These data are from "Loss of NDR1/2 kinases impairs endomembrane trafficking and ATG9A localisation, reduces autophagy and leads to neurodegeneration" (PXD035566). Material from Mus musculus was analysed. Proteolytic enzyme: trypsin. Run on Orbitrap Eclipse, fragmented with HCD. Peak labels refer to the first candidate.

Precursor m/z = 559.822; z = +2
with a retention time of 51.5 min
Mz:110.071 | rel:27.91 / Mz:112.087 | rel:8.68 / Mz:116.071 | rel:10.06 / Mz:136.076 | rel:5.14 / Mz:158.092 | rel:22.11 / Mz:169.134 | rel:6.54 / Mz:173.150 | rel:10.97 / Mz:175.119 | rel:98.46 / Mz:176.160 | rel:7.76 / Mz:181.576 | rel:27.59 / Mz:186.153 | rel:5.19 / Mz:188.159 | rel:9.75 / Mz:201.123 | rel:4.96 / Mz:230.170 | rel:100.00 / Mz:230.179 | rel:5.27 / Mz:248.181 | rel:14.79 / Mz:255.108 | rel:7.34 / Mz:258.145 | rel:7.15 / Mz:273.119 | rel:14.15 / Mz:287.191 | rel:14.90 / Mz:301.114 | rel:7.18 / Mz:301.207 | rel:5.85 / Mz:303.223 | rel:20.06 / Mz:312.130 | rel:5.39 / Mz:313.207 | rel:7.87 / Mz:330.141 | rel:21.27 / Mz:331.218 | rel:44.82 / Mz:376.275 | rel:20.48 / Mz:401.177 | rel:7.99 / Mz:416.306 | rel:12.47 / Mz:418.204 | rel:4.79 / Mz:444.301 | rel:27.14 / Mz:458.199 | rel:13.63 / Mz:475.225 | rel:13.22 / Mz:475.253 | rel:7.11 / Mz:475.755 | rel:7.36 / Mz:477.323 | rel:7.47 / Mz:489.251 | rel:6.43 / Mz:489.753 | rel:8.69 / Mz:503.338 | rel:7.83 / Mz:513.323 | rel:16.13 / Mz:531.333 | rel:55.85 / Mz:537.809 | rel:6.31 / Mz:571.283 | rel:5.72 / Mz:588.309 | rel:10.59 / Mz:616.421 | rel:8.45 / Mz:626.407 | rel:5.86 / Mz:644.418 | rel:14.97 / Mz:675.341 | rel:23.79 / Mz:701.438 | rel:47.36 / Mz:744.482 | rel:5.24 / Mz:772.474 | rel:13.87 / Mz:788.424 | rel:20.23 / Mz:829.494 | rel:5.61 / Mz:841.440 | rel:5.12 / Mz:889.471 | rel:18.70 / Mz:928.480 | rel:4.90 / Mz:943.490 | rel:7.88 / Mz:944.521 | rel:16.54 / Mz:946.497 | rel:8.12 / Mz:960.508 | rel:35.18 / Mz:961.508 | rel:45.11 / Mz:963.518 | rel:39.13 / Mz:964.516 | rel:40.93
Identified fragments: 175.119: y1 +R; 418.204: y4 +AGD; 475.225: y5 +G; 588.309: y6 +L; 675.341: y7 +S; 788.424: y8 +I; 331.218: b1 +(+229.16)-T; 444.301: b2 +I; 531.333: b3 +S; 644.418: b4 +L; 701.438: b5 +G; 772.474: b6 +A; 829.494: b7 +G; 944.521: b8 +D; 158.092: y1-NH3; 273.119: y2-NH3; 330.141: y3-NH3; 401.177: y4-NH3; 458.199: y5-NH3; 571.283: y6-NH3; 513.323: b3-H2O; 626.407: b4-H2O; 303.223: a1; 416.306: a2; 503.338: a3; 616.421: a4; 744.482: a6; 201.123: internal-IS; 258.145: internal-SLG; 301.114: internal-GAGD; 112.087: imm R-NH3; 230.170: tag ion
What it could be:
- (+229.16)-TISLGAGDR, probability 0.99
Modified residues: a TMT 6/10/11-plex tag on the N-terminus; Monoisotopic mass: 1117.6294 Da; Bonds covered: 8 of 8; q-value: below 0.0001; Source protein: Myotubularin-related protein 5 (Sbf1, Q6ZPE2); Position in protein: 185-193; Protein's organism: Mus musculus; Precursor neutral mass: 1117.629 Da